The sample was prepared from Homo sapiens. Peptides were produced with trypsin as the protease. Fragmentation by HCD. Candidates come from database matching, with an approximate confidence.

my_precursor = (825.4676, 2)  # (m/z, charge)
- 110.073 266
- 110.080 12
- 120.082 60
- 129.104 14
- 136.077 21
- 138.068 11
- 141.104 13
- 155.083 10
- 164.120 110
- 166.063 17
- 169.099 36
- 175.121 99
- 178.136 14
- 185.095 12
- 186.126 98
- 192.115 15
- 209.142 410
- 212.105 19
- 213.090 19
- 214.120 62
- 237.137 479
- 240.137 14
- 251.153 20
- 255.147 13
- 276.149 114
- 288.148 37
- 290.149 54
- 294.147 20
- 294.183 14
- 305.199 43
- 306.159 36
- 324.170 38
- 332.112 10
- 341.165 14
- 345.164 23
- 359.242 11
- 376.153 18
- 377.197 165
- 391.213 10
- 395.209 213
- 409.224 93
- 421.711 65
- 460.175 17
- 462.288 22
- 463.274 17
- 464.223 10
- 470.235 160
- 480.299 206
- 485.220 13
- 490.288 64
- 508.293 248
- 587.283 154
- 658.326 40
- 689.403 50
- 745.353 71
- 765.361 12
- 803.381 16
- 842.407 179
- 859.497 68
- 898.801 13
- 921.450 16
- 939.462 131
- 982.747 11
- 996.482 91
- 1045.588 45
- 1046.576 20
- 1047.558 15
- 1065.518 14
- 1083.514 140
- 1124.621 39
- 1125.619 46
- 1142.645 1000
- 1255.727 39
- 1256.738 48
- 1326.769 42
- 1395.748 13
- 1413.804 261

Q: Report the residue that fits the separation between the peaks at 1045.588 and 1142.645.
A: Subtraction gives 97.057, which matches the residue mass of proline (P) (97.053).

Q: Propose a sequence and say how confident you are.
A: HVSAIPWGISATAALR, probability 0.99

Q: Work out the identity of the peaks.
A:
110.073,immonium H
175.121,y1
209.142,a2
237.137,b2
306.159,b3-H2O
324.170,b3
341.165,internal PWG
359.242,y3
377.197,b4-H2O
395.209,b4
480.299,a5
490.288,b5-H2O
508.293,b5
689.403,y7
1045.588,y10
1124.621,y11-H2O
1125.619,y11-NH3
1142.645,y11
1255.727,y12
1256.738,y12 isotope
1326.769,y13
1413.804,y14

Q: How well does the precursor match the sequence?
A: Computed m/z 825.4597, giving +9.5 ppm error.

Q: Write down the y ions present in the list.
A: y1, y3, y7, y10, y11, y12, y13 and y14.